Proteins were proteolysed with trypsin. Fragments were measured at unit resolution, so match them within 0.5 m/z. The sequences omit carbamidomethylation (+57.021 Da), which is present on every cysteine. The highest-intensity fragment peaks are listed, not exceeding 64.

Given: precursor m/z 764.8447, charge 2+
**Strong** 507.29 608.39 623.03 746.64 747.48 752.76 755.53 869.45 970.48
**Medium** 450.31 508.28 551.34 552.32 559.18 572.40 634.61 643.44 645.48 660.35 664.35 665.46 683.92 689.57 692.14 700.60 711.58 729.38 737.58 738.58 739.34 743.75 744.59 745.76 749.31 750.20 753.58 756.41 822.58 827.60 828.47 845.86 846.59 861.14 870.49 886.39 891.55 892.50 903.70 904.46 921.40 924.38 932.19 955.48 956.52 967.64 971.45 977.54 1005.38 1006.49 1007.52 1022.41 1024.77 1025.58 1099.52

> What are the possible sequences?
AGDWETNFTGFQR (confidence 0.99)

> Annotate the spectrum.
450.31 → y3
507.29 → y4
508.28 → y4 isotope
559.18 → b5
608.39 → y5
643.44 → y10²⁺
660.35 → b6
729.38 → y12²⁺
755.53 → y6
756.41 → y6 isotope
869.45 → y7
870.49 → y7 isotope
921.40 → b8
970.48 → y8
971.45 → y8 isotope
1005.38 → b9-NH3
1022.41 → b9
1099.52 → y9

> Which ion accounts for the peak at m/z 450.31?
The identity of the m/z 450.31 peak is y3: the last 3 residues (FQR), charge 1+.

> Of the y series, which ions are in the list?
y3, y4, y5, y6, y7, y8, y9, y10 and y12.